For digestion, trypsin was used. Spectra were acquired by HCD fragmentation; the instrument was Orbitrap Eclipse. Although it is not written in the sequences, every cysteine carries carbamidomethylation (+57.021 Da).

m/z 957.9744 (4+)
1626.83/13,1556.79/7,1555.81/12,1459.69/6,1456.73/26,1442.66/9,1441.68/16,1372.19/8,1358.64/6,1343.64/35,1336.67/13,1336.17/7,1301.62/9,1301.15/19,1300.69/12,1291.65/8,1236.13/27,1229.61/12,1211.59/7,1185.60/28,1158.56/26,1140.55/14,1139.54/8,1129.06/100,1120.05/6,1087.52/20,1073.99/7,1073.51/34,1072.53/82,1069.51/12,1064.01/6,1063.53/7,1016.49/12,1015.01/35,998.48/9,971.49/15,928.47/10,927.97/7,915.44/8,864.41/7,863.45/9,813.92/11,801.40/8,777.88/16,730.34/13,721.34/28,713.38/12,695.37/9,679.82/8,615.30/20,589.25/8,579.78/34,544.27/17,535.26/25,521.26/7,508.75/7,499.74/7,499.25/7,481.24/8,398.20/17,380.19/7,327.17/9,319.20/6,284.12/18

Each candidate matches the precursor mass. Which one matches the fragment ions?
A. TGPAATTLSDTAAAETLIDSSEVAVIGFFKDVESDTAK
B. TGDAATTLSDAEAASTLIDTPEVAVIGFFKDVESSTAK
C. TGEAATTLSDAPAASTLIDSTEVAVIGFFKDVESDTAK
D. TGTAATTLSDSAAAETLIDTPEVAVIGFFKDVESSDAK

TGPAATTLSDTAAAETLIDSSEVAVIGFFKDVESDTAK, option A.

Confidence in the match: almost certain
Fragment ions:
319.20,y3
327.17,b4
380.19,b5-18
398.20,b5
481.24,b6-18
499.25,b6
521.26,y5
695.37,b8-18
713.38,b8
813.92,y15^2
863.45,y16^2
915.44,b10
927.97,y17^2
928.47,y17^2 isotope
971.49,y18^2
998.48,b11-18
1015.01,y19^2
1016.49,b11
1063.53,y20-18^2
1064.01,y20-17^2
1069.51,b12-18
1072.53,y20^2
1087.52,b12
1120.05,y21-18^2
1129.06,y21^2
1140.55,b13-18
1158.56,b13
1185.60,y22^2
1211.59,b14-18
1229.61,b14
1236.13,y23^2
1291.65,y24-18^2
1336.17,y25^2
1336.67,y25^2 isotope
1343.64,y12
1358.64,b15
1441.68,b16-18
1456.73,y13
1459.69,b16
1555.81,y14
1626.83,y15